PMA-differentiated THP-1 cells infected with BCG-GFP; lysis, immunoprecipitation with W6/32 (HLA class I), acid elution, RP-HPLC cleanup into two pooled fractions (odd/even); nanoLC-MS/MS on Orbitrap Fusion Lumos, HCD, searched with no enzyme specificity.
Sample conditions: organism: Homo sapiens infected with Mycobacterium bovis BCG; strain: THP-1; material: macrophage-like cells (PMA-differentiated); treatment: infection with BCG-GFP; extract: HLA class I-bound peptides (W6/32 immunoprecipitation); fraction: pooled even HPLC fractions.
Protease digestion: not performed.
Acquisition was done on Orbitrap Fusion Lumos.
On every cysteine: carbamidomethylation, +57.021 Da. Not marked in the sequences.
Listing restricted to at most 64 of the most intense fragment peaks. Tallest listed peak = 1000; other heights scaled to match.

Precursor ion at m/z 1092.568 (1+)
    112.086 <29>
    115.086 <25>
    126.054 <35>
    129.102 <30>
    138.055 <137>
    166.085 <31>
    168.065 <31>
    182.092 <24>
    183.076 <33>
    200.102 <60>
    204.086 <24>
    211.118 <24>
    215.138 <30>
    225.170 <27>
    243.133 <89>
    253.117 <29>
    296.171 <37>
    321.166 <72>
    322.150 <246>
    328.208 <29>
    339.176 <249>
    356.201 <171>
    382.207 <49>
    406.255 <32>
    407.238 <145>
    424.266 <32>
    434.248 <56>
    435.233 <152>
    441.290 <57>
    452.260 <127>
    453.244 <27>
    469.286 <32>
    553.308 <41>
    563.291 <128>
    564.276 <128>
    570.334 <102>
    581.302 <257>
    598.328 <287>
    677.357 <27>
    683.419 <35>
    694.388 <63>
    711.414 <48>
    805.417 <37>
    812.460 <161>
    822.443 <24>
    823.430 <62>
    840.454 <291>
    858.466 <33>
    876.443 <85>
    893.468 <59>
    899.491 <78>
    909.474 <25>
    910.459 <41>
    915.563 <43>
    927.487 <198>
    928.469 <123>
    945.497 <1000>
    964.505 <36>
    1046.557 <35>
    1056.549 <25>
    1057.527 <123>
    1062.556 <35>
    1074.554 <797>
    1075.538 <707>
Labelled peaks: 166.085: y1+ +F | 253.117: y2+ +S | 893.468: y7+ | 964.505: y8+ +A | 200.102: b2+ +QA | 356.201: b3+ +R | 469.286: b4+ +I | 598.328: b5+ +E | 711.414: b6+ +I | 840.454: b7+ +E | 927.487: b8+ +S | 876.443: y7-NH3+ | 452.260: b4-NH3+ | 581.302: b5-NH3+ | 694.388: b6-NH3+ | 822.443: b7-H2O+ | 823.430: b7-NH3+ | 909.474: b8-H2O+ | 910.459: b8-NH3+ | 328.208: a3+ | 441.290: a4+ | 570.334: a5+ | 683.419: a6+ | 812.460: a7+ | 899.491: a8+ | 1074.554: precursor-H2O+ | 1075.538: precursor-NH3+ | 215.138: int. IE-CO | 243.133: int. IE | 112.086: immonium R-NH3
Best match: QARIEIESF
Confidence: high, 99%
Mods: none; Molecular formula: C48H77N13O16; Calculated mass: 1091.5611 Da; Share of listed intensity explained: 55%; Backbone bonds with an ion: 8 of 8; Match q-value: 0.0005; Source protein: Endoplasmic reticulum chaperone BiP (HSPA5, P11021); Precursor neutral mass: 1091.561 Da; Residues the ladder does not order: none